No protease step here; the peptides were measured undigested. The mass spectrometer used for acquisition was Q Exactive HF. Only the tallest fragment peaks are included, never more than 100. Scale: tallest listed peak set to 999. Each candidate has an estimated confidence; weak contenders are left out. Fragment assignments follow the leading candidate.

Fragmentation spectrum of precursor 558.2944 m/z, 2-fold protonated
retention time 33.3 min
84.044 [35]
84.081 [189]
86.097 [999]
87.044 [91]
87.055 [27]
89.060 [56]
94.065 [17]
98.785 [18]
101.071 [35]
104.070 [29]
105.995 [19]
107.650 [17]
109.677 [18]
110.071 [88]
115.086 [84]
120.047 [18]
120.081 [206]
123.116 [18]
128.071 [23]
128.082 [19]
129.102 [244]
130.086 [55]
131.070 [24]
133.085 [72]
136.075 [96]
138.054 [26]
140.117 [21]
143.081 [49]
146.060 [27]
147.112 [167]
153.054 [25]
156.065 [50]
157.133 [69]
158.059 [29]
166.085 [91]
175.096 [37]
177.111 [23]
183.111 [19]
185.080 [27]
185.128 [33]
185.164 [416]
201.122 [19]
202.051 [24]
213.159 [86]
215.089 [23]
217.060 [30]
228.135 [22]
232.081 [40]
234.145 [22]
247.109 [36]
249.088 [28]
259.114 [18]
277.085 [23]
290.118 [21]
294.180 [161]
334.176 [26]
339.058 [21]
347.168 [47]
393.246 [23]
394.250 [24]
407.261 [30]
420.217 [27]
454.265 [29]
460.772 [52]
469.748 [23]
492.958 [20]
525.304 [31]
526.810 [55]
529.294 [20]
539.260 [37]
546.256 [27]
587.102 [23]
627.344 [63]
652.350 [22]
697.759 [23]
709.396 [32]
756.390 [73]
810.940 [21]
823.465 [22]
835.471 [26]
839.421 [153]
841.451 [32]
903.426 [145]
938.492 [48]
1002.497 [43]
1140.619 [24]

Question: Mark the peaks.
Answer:
147.112,y1
294.180,y2
407.261,y3
627.344,y5
756.390,y6
903.426,y7
1002.497,y8
213.159,b2
546.256,b5
129.102,y1-H2O
130.086,y1-NH3
839.421,y7-CH4SO
938.492,y8-CH4SO
185.164,a2
247.109,int(VM[+15.9949])
249.088,int(M[+15.9949]E-CO)
277.085,int(M[+15.9949]E)
334.176,int(GYL)
84.044,imm E-H2O
84.081,imm K-NH3
86.097,imm L/I
120.081,imm F
136.075,imm Y

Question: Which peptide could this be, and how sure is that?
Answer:
1. IVM[+15.9949]EGYLFK 99%

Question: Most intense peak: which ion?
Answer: Identity of m/z 86.097: imm L/I - the immonium ion of leucine or isoleucine.

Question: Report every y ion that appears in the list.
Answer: y1, y2, y3, y5, y6, y7 and y8.

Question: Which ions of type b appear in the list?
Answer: b2 and b5.

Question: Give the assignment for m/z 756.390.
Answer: The ion observed at m/z 756.390 is y6. It represents the last 6 residues (EGYLFK), charge 1+.